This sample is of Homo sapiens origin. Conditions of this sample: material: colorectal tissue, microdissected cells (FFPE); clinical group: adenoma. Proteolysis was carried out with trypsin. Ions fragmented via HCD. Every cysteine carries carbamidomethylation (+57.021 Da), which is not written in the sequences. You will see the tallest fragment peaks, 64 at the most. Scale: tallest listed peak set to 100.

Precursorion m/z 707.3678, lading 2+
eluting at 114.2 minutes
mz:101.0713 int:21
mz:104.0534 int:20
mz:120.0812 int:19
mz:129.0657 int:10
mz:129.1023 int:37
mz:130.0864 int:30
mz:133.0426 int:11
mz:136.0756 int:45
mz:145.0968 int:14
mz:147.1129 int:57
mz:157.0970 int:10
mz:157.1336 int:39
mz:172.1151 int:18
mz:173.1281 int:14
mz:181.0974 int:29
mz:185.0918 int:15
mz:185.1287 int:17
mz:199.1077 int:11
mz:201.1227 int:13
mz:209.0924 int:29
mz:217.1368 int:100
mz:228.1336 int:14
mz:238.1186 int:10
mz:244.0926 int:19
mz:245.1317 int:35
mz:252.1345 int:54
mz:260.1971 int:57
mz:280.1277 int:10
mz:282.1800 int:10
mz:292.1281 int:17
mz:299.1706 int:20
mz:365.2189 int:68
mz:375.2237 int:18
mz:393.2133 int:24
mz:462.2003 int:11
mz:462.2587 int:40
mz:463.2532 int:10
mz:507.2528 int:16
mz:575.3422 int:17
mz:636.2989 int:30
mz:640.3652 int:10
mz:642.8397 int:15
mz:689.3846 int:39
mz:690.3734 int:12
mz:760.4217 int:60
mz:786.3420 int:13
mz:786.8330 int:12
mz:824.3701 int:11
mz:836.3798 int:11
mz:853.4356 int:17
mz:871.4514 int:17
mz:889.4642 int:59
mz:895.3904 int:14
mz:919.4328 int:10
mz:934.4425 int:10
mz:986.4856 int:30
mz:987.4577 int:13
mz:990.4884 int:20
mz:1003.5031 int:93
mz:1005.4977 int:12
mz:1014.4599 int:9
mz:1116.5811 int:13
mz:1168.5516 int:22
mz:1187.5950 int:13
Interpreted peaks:
147.1129  y1
260.1971  y2
375.2237  y3
462.2587  y4
575.3422  y5
689.3846  y6
760.4217  y7
889.4642  y8
1003.5031  y9
1116.5811  y10
642.8397  y12^2
129.1023  y1-H2O
130.0864  y1-NH3
871.4514  y8-H2O
986.4856  y9-NH3
209.0924  b2-H2O
280.1277  b3-H2O
393.2133  b4-H2O
507.2528  b5-H2O
636.2989  b6-H2O
199.1077  a2
157.1336  internal-AL-CO
173.1281  internal-LS-CO
185.1287  internal-AL
201.1227  internal-LS
228.1336  internal-LN
244.0926  internal-NE
282.1800  internal-PAL
299.1706  internal-ALN
Candidate sequences:
1. EPALNEANLSN(+0.98)LK 99%
PTMs: deamidation on N11
Elemental formula: C60H100N16O23
Precursor error: +4.5 ppm
Matched intensity: 54%
Bonds covered: 11 of 12
Taxon: Homo sapiens
Residues whose order the peaks leave open: P2-A3